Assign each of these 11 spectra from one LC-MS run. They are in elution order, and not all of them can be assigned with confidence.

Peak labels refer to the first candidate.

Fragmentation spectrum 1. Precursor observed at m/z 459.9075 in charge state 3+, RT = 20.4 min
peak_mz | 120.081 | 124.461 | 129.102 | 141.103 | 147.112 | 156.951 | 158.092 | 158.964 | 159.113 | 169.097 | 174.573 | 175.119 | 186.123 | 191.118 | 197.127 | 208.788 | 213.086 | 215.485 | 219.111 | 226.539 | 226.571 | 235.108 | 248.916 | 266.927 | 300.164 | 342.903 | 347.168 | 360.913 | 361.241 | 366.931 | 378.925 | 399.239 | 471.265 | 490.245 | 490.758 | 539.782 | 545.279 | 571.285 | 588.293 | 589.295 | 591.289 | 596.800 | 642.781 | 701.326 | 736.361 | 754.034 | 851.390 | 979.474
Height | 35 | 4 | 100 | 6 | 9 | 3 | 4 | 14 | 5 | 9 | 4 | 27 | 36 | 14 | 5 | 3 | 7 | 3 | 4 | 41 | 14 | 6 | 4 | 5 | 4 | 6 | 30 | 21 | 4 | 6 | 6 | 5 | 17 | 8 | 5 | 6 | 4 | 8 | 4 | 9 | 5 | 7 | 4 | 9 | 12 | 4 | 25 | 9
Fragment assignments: [(120.081, "Imm-F"), (158.092, "y1-NH3"), (169.097, "b2-NH3"), (175.119, "y1"), (186.123, "b2"), (191.118, "b4-H2O 2+"), (300.164, "b3"), (347.168, "y3"), (399.239, "b4"), (490.245, "y8 2+"), (539.782, "y9 2+"), (571.285, "y5-H2O"), (588.293, "y10-NH3 2+"), (589.295, "y5"), (596.800, "y10 2+"), (736.361, "y6"), (851.390, "y7"), (979.474, "y8")]
Leading candidate: GKNVKDFELGDR
How sure: 0.99
Formula: C59H96N18O20
Neutral mass: 1376.701 Da

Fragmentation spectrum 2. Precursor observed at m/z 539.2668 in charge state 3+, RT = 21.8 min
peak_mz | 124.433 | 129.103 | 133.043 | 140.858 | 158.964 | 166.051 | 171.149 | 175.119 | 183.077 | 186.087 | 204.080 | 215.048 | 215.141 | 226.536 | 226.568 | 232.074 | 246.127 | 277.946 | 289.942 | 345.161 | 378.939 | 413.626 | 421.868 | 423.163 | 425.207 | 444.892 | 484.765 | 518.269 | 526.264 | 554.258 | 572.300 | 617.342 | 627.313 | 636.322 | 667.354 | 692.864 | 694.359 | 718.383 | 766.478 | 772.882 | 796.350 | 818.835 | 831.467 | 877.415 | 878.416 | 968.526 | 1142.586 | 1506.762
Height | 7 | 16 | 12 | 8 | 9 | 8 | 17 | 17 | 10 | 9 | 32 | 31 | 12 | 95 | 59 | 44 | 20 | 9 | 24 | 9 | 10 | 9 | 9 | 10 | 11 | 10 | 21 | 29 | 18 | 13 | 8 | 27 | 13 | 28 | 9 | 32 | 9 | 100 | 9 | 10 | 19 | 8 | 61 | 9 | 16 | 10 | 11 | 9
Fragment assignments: [(133.043, "Imm-C(cam)"), (175.119, "y1"), (204.080, "a2"), (215.141, "IT internal"), (232.074, "b2"), (345.161, "b3"), (484.765, "y8 2+"), (518.269, "y4"), (617.342, "y5"), (627.313, "y11-H2O 2+"), (636.322, "y11 2+"), (692.864, "y12 2+"), (718.383, "y6"), (772.882, "y13 2+"), (831.467, "y7"), (968.526, "y8"), (1142.586, "y10")]
Leading candidate: AC[Carbamidomethyl]LESSHITVSQQR
How sure: 0.99
Formula: C65H110N22O24S
Neutral mass: 1614.779 Da

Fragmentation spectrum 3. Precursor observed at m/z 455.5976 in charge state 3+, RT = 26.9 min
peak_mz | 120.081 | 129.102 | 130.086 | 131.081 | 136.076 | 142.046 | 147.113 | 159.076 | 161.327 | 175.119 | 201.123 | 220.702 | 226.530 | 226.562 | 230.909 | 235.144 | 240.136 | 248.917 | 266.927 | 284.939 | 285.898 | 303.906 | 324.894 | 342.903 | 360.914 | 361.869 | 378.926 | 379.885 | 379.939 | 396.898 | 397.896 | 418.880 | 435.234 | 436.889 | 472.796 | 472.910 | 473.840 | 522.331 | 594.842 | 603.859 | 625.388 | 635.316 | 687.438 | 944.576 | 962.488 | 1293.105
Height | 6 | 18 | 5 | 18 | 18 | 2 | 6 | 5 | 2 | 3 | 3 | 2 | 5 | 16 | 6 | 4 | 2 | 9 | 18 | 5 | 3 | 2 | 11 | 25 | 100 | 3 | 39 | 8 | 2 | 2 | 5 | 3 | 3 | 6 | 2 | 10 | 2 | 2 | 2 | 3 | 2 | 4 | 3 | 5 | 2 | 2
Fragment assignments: [(129.102, "y1-H2O"), (130.086, "y1-NH3"), (131.081, "a2"), (136.076, "Imm-Y"), (147.113, "y1"), (159.076, "b2"), (472.796, "y8 2+"), (522.331, "y9 2+"), (594.842, "y10-H2O 2+"), (603.859, "y10 2+"), (687.438, "y6"), (944.576, "y8")]
Leading candidate: SAYVEKLDALKK
How sure: 0.90
Formula: C62H105N15O19
Neutral mass: 1363.771 Da

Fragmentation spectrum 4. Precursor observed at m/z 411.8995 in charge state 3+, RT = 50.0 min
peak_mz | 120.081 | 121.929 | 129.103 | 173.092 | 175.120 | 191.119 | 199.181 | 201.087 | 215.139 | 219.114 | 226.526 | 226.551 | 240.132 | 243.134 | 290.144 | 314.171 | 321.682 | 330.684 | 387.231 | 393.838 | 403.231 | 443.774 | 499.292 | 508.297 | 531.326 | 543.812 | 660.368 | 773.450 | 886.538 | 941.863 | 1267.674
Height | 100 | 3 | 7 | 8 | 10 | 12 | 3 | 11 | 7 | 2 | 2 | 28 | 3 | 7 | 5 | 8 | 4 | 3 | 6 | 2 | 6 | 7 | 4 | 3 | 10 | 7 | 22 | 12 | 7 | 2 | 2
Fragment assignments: [(120.081, "Imm-F"), (173.092, "AE-CO internal"), (175.120, "y1"), (191.119, "a2"), (201.087, "AE internal"), (215.139, "EL-CO internal"), (219.114, "b2"), (243.134, "EL internal"), (290.144, "y2"), (314.171, "AEL internal"), (321.682, "y5-H2O 2+"), (330.684, "y5 2+"), (387.231, "y6 2+"), (403.231, "y3"), (443.774, "y7 2+"), (499.292, "y8-H2O 2+"), (508.297, "y8 2+"), (531.326, "y4"), (543.812, "y9 2+"), (660.368, "y5"), (773.450, "y6"), (886.538, "y7")]
Leading candidate: FAELIEKIDR
How sure: 0.99
Formula: C56H92N14O17
Neutral mass: 1232.677 Da

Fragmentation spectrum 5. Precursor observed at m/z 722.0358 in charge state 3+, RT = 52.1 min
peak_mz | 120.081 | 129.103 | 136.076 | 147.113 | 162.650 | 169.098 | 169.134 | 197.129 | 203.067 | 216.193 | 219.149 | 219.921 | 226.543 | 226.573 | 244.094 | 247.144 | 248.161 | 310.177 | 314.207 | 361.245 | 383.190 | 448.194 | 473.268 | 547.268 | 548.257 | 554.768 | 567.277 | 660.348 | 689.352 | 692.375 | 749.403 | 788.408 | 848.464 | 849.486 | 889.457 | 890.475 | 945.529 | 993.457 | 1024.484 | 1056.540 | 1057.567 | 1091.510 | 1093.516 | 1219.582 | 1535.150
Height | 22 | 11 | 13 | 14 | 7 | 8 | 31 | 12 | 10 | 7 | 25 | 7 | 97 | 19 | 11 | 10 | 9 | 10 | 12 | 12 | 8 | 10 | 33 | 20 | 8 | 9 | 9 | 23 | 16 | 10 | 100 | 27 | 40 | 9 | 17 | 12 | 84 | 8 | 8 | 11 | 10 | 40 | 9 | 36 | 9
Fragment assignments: [(120.081, "Imm-F"), (129.103, "y1-H2O"), (136.076, "Imm-Y"), (147.113, "y1"), (169.134, "PV-CO internal"), (197.129, "PV internal"), (203.067, "SD internal"), (219.149, "a2"), (244.094, "DQ internal"), (247.144, "b2"), (248.161, "y2"), (361.245, "y3"), (473.268, "y9 2+"), (547.268, "b4"), (660.348, "b5"), (692.375, "y6"), (749.403, "y7"), (788.408, "b6"), (848.464, "y8"), (889.457, "b7"), (945.529, "y9"), (1024.484, "y18-NH3 2+"), (1056.540, "y10-NH3"), (1091.510, "b9"), (1219.582, "b10")]
Leading candidate: VFYHLQTSDQPVGTTELTK
How sure: 0.99
Formula: C97H150N24O32
Neutral mass: 2163.086 Da

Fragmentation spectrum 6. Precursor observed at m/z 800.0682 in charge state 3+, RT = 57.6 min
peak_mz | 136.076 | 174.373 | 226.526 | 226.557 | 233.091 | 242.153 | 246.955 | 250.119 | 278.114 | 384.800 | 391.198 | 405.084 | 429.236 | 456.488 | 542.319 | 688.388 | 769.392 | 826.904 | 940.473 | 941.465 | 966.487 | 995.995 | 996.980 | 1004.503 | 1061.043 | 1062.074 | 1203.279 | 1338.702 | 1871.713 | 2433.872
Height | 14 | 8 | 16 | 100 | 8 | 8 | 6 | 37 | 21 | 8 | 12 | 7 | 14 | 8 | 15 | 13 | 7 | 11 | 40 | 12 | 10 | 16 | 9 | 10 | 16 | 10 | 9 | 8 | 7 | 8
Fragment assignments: [(136.076, "Imm-Y"), (250.119, "a2"), (278.114, "b2"), (391.198, "b3"), (688.388, "y6"), (769.392, "y13 2+"), (826.904, "y14 2+"), (940.473, "y17 2+"), (966.487, "y8"), (995.995, "y18-NH3 2+"), (1004.503, "y18 2+"), (1061.043, "y19 2+")]
Leading candidate: NYLQGGIDEAKDKYDATELVR
How sure: 0.90
Formula: C104H164N28O37
Neutral mass: 2397.183 Da

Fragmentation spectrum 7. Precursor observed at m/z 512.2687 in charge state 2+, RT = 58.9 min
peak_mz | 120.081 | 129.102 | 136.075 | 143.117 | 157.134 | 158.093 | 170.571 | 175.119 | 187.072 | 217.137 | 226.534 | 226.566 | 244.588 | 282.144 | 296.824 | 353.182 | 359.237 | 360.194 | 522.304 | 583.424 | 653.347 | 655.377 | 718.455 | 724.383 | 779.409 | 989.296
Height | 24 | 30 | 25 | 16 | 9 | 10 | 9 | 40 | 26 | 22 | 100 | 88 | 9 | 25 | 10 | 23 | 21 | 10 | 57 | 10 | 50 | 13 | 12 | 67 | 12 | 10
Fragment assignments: [(136.075, "Imm-Y"), (158.093, "y1-NH3"), (175.119, "y1"), (187.072, "b2"), (282.144, "b3-H2O"), (353.182, "b4-H2O"), (359.237, "y3"), (522.304, "y4"), (653.347, "y5"), (724.383, "y6")]
Leading candidate: EGLAMYLAR
How sure: 0.99
Formula: C45H74N12O13S
Neutral mass: 1022.523 Da

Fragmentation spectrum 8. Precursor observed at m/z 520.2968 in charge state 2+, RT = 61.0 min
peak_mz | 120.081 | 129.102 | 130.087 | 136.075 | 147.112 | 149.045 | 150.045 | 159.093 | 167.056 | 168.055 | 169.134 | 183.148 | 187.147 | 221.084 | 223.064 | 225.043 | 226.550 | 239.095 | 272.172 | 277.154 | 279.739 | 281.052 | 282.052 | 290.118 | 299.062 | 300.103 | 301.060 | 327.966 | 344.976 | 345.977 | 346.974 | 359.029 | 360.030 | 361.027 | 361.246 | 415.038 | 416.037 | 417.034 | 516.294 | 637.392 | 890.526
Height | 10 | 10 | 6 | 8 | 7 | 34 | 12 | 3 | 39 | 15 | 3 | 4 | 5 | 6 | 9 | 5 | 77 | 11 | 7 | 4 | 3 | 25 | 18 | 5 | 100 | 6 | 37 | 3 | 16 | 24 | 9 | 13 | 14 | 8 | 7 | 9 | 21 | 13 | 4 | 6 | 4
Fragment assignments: [(129.102, "y1-H2O"), (130.087, "y1-NH3"), (136.075, "Imm-Y"), (147.112, "y1"), (290.118, "b3"), (361.246, "y3"), (637.392, "y5"), (890.526, "y8-H2O")]
Leading candidate: MGTLYLTIK
How sure: 0.90
Formula: C48H82N10O13S
Neutral mass: 1038.579 Da

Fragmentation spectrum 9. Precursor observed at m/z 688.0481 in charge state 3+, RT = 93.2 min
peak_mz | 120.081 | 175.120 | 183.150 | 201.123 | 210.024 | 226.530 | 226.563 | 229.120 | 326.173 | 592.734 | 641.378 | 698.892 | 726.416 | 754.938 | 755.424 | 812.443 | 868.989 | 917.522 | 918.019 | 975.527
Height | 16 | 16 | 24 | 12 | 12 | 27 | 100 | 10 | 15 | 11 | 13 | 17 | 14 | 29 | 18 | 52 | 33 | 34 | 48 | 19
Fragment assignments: [(175.120, "y1"), (201.123, "a2"), (229.120, "b2"), (326.173, "b3"), (641.378, "y6"), (754.938, "y13 2+"), (812.443, "y14 2+"), (868.989, "y15 2+"), (917.522, "y16 2+"), (918.019, "y16 2+ iso1")]
Leading candidate: IDPLDLLQREEVAALNPR
How sure: 0.90
Formula: C90H152N26O29
Neutral mass: 2061.122 Da

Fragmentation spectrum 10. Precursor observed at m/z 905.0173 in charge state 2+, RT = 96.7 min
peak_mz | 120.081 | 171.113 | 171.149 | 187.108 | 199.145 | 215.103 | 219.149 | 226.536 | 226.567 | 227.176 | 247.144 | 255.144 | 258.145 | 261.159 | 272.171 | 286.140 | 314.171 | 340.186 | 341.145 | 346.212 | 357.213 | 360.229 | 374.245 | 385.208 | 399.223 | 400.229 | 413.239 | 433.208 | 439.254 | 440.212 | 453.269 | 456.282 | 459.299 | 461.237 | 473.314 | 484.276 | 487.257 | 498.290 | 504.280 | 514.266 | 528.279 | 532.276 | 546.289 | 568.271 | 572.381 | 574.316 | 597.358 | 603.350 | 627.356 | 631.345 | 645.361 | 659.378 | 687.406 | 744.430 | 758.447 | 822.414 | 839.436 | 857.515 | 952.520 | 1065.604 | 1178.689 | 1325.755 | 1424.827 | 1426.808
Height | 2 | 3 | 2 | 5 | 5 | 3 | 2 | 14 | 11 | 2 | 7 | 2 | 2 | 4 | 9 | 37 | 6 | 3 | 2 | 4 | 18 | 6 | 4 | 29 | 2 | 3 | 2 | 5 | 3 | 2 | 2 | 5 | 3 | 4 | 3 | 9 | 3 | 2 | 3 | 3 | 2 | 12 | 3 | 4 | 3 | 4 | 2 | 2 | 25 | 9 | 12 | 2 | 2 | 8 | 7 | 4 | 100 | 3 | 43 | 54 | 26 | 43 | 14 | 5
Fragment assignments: [(120.081, "Imm-F"), (171.113, "b2"), (171.149, "VV-CO internal"), (187.108, "DV-CO internal"), (199.145, "VV internal"), (215.103, "DV internal"), (219.149, "VF-CO internal"), (227.176, "IL internal"), (247.144, "VF internal"), (255.144, "y2-NH3"), (258.145, "a3"), (261.159, "FI internal"), (272.171, "y2"), (286.140, "b3"), (314.171, "DVV internal"), (341.145, "PDQ internal"), (346.212, "VVF internal"), (357.213, "a4"), (360.229, "VFI internal"), (374.245, "FIL internal"), (385.208, "b4"), (400.229, "y3"), (439.254, "LIPD internal"), (440.212, "PDQV internal"), (456.282, "a5"), (459.299, "VVFI internal"), (461.237, "DVVF internal"), (473.314, "VFIL internal"), (484.276, "b5"), (568.271, "PDQVQ internal"), (603.350, "a6"), (627.356, "y5"), (631.345, "b6"), (744.430, "b7"), (822.414, "y7-NH3"), (839.436, "y7"), (857.515, "b8"), (952.520, "y8"), (1065.604, "y9"), (1178.689, "y10"), (1325.755, "y11"), (1424.827, "y12")]
Leading candidate: VADVVFILIPDQVQPR
How sure: 0.99
Formula: C84H137N21O23
Neutral mass: 1808.020 Da

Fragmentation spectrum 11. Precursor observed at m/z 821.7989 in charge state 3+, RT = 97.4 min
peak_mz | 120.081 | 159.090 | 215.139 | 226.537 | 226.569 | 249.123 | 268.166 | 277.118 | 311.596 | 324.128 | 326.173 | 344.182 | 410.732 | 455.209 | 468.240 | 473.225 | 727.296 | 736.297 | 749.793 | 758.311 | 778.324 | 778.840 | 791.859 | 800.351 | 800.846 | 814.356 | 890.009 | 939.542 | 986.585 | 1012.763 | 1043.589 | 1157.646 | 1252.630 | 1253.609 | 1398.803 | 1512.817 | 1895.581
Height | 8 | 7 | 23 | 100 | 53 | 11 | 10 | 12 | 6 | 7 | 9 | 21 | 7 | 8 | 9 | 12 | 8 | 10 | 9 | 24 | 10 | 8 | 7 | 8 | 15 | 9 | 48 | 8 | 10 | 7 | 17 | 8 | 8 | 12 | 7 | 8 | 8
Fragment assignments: [(215.139, "a2"), (268.166, "PGI internal"), (326.173, "b3-H2O"), (344.182, "b3"), (455.209, "b4-H2O"), (473.225, "b4"), (890.009, "y17 2+"), (939.542, "y18 2+"), (1043.589, "y10")]
Leading candidate: ELTELVPGILNQLGPDSLASLRK
How sure: 0.60
Not ruled out: something unlisted (confidence 0.40)
Neutral mass: 2462.375 Da

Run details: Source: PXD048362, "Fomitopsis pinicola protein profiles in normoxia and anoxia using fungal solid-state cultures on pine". Sample source (organism): Fomitopsis pinicola. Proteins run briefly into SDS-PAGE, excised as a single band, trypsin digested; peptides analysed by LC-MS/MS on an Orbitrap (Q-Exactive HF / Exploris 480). The digestion used trypsin. The measurements were made on Orbitrap Exploris 480.